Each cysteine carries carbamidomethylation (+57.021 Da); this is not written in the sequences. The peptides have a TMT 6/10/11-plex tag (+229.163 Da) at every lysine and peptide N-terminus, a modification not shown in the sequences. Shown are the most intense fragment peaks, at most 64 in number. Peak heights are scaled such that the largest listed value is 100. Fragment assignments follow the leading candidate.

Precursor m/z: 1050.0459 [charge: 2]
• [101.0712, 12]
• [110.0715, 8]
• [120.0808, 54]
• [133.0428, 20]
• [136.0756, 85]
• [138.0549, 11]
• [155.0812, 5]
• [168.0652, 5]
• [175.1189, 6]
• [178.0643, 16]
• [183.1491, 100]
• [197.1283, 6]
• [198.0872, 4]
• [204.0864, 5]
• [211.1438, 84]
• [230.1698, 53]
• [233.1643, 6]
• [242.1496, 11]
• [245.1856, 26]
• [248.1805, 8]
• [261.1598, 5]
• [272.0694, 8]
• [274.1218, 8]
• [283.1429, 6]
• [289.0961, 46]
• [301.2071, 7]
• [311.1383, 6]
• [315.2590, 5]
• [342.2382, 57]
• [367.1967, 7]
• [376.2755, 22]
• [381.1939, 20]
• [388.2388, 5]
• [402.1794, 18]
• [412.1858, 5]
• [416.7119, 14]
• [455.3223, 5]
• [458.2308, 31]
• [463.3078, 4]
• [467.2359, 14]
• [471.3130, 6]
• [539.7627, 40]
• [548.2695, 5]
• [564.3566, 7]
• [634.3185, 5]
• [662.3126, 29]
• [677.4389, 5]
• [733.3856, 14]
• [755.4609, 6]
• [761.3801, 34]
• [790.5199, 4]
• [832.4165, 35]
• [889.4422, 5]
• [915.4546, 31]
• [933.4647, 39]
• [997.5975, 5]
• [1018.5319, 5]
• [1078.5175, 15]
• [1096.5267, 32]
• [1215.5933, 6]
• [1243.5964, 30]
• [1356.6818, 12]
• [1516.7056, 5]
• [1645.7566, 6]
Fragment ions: 245.1856 -> y_2+ +LL | 342.2382 -> y_3+ +P | 455.3223 -> y_4+ +L | 301.2071 -> b_1+ +A | 388.2388 -> b_2+ +S | 548.2695 -> b_3+ +C | 662.3126 -> b_4+ +N | 761.3801 -> b_5+ +V | 832.4165 -> b_6+ +A | 933.4647 -> b_7+ +T | 1096.5267 -> b_8+ +Y | 1243.5964 -> b_9+ +F | 1356.6818 -> b_10+ +I | 1516.7056 -> b_11+ +C | 915.4546 -> b_7-H2O+ | 1078.5175 -> b_8-H2O+ | 634.3185 -> a_4+ | 733.3856 -> a_5+ | 1215.5933 -> a_9+ | 183.1491 -> int. LP-CO | 211.1438 -> int. LP | 233.1643 -> int. FI-CO | 242.1496 -> int. QL | 261.1598 -> int. FI | 274.1218 -> int. IC | 283.1429 -> int. YF-CO | 289.0961 -> int. CQ | 311.1383 -> int. YF | 402.1794 -> int. ICQ | 412.1858 -> int. TYF | 101.0712 -> imm Q | 120.0808 -> imm F | 133.0428 -> imm C(cam) | 136.0756 -> imm Y | 230.1698 -> tag ion
Sequence: ASCNVATYFICQLPLL
P(correct): 99%
Molecular formula: C92[13C]4H152N21[15N]O26S2
Calculated monoisotopic mass: 2098.0794 Da
Mass error: -1.0 ppm
Matched intensity: 76%
Cleavages seen: 14 of 15
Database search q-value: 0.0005
Source protein: Si:dkey-26c10.5 (si:dkey-26c10.5, A0A669CZ94)
Residues: 277-292
Observed mass: 2098.077 Da

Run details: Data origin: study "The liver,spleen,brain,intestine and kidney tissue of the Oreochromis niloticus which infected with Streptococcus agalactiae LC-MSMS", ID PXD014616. The sample was sourced from Oreochromis niloticus niloticus. Conditions of this sample: fraction: 10. Enzyme used for proteolysis: trypsin. Mass spectrometer: Q Exactive. Fragmentation method: HCD.